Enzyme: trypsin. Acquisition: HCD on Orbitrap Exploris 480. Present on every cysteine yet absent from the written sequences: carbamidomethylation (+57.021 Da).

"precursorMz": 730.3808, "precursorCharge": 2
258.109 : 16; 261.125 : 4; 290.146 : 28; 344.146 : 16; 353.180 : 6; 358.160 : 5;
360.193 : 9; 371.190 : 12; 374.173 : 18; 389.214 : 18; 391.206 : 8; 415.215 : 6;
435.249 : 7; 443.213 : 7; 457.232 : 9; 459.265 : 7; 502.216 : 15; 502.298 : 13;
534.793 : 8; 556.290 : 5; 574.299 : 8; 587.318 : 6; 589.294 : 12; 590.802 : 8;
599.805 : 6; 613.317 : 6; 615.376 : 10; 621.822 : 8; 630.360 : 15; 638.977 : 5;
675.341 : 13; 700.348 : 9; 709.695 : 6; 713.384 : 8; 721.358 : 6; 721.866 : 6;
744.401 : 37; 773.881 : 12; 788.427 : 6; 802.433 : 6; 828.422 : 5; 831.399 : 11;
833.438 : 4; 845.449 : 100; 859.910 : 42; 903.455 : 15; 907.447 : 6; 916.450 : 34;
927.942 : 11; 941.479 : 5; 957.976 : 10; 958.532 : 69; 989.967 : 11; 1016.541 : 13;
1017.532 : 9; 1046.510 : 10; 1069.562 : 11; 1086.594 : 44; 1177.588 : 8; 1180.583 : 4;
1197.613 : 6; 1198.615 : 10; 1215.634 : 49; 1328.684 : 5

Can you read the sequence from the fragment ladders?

Neutral mass 1458.747 Da (precursor m/z 730.3808, 2+).

Take water plus a proton (19.018) as the start and read the y series from the C-terminus:
y2 290.146: +271.128 = a gap, perhaps D + R
y3 389.214: +99.068 = V
y4 502.298: +113.084 = L/I
y5 630.360: +128.062 = Q
y6 744.401: +114.041 = N
y7 845.449: +101.048 = T
y8 958.532: +113.083 = L/I
y9 1086.594: +128.062 = Q
y10 1215.634: +129.040 = E
Intact peptide (MH+) less the final y ion: 244.12 = a gap, perhaps F + P, or L/I + M

Reading, N- to C-terminus: [gap 244.12]EQLTNQLV[gap 271.128] (unresolved stretches are given as masses). Any L could be I.

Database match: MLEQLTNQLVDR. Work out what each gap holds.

- ML: calculated 244.125, observed 244.12
- DR: calculated 271.128, observed 271.128
Whole peptide: calculated 1458.750 Da, measured 1458.747.

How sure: 99%
What each peak is: int EQ at 258.109, y2 at 290.146, int LEQ-H2O at 353.180, int LEQ at 371.190, b3 at 374.173, y3 at 389.214, y4 at 502.298, y9-H2O++ at 534.793, y10-NH3++ at 599.805, y5 at 630.360, precursor-NH3++ at 721.866, y6 at 744.401, y7-NH3 at 828.422, y7 at 845.449, y8 at 958.532, y9-NH3 at 1069.562, y9 at 1086.594, y10-H2O at 1197.613, y10-NH3 at 1198.615, y10 at 1215.634